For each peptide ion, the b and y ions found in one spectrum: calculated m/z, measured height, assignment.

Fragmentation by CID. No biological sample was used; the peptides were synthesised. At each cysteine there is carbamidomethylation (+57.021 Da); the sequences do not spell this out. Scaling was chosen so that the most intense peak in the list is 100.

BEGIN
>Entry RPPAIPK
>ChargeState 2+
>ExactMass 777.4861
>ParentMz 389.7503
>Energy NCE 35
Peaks
* 147.113 <3> = y(1)
* 244.166 <48> = y(2)
* 254.161 <2> = b(2)
* 311.700 <4> = y(6)^2+
* 316.698 <5> = b(6)^2+
* 357.250 <92> = y(3)
* 422.251 <3> = b(4)
* 535.335 <100> = b(5)
* 622.392 <5> = y(6)
END

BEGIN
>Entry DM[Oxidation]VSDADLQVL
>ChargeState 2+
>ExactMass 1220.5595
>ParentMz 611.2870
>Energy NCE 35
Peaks
* 231.170 <17> = y(2)
* 263.070 <10> = b(2)
* 359.229 <14> = y(3)
* 362.138 <10> = b(3)
* 449.170 <21> = b(4)
* 472.313 <28> = y(4)
* 564.197 <14> = b(5)
* 587.340 <45> = y(5)
* 635.234 <38> = b(6)
* 658.377 <7> = y(6)
* 750.261 <31> = b(7)
* 773.404 <10> = y(7)
* 860.436 <17> = y(8)
* 863.345 <28> = b(8)
* 959.504 <14> = y(9)
* 991.404 <100> = b(9)
* 1090.472 <28> = b(10)
END

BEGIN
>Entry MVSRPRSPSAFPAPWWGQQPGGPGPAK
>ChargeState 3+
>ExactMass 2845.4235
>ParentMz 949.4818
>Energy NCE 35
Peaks
* 315.203 <5> = y(3)
* 340.690 <5> = y(8)^2+
* 364.205 <1> = b(6)^2+
* 372.224 <3> = y(4)
* 404.719 <4> = y(9)^2+
* 456.248 <3> = b(8)^2+
* 469.277 <11> = y(5)
* 474.249 <8> = b(4)
* 497.259 <3> = y(11)^2+
* 499.764 <4> = b(9)^2+
* 526.298 <13> = y(6)
* 535.282 <7> = b(10)^2+
* 571.302 <5> = b(5)
* 583.320 <9> = y(7)
* 590.299 <2> = y(12)^2+
* 608.816 <36> = b(11)^2+
* 657.343 <16> = b(12)^2+
* 680.373 <60> = y(8)
* 683.339 <2> = y(13)^2+
* 692.861 <67> = b(13)^2+
* 727.403 <10> = b(6)
* 731.865 <16> = y(14)^2+
* 741.388 <10> = b(14)^2+
* 767.383 <5> = y(15)^2+
* 808.431 <10> = y(9)
* 814.435 <3> = b(7)
* 815.910 <10> = y(16)^2+
* 834.427 <31> = b(15)^2+
* 889.444 <13> = y(17)^2+
* 911.488 <17> = b(8)
* 924.963 <16> = y(18)^2+
* 927.467 <60> = b(16)^2+
* 936.490 <11> = y(10)
* 955.978 <3> = b(17)^2+
* 968.479 <2> = y(19)^2+
* 993.511 <31> = y(11)
* 998.520 <3> = b(9)
* 1017.005 <8> = y(20)^2+
* 1020.007 <34> = b(18)^2+
* 1084.036 <100> = b(19)^2+
* 1132.563 <12> = b(20)^2+
* 1138.572 <7> = y(22)^2+
* 1161.073 <45> = b(21)^2+
* 1179.591 <25> = y(12)
* 1187.098 <9> = y(23)^2+
* 1189.584 <81> = b(22)^2+
* 1216.625 <9> = b(11)
* 1238.111 <21> = b(23)^2+
* 1265.149 <2> = y(24)^2+
* 1266.621 <80> = b(24)^2+
* 1308.665 <6> = y(25)^2+
* 1313.678 <5> = b(12)
* 1315.148 <5> = b(25)^2+
* 1350.666 <62> = b(26)^2+
* 1365.670 <8> = y(13)
* 1384.715 <5> = b(13)
* 1462.723 <29> = y(14)
* 1533.760 <4> = y(15)
* 1630.812 <13> = y(16)
* 1667.848 <1> = b(15)
* 1777.881 <2> = y(17)
* 1848.918 <2> = y(18)
END

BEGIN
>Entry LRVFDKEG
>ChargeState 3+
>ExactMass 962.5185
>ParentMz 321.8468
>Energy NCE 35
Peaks
* 185.134 <6> = b(3)^2+
* 258.668 <12> = b(4)^2+
* 270.192 <25> = b(2)
* 298.140 <34> = y(5)^2+
* 316.182 <28> = b(5)^2+
* 333.177 <16> = y(3)
* 347.674 <19> = y(6)^2+
* 369.261 <38> = b(3)
* 425.725 <91> = y(7)^2+
* 444.751 <12> = b(7)^2+
* 448.204 <100> = y(4)
* 516.329 <3> = b(4)
* 595.272 <12> = y(5)
END